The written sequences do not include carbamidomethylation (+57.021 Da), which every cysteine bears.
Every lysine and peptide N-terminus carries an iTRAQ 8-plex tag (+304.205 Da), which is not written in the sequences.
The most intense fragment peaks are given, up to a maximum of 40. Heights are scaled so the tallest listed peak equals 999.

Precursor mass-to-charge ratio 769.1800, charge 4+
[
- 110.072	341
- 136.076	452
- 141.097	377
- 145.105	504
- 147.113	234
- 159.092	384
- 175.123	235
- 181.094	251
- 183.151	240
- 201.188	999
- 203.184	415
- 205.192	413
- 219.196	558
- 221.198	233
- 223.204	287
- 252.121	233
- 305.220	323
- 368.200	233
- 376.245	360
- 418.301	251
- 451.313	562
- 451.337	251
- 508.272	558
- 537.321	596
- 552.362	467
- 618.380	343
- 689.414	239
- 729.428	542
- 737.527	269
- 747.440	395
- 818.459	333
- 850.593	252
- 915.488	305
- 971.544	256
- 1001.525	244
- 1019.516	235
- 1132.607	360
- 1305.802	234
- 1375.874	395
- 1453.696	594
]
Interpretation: ALEEASNLPVKEVMDTWTK - 90%
Modified residues: only the fixed ones; Formula: C116[13C]21H225N32[15N]3O41S; Calculated monoisotopic mass: 3072.6934 Da; Mass error: -0.8 ppm; Bond coverage: 7 of 18; Species: Felis catus; Order not shown by the fragments: L2-E3, E4-A5, S6-N7, P9-W17
Peak labels:
imm(W)	159.092
b1	376.245
y1	451.313
y2	552.362
b3	618.380
b5	818.459
y11++	971.544
b7-H2O	1001.525
b7	1019.516
b8	1132.607

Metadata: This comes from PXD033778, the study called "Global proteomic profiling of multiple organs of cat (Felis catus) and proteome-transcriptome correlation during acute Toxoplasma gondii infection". The biological source of the sample is Felis catus. Conditions of this sample: time: 7 days post-infection. The protein sample was treated with trypsin for digestion. Instrument = TripleTOF 5600.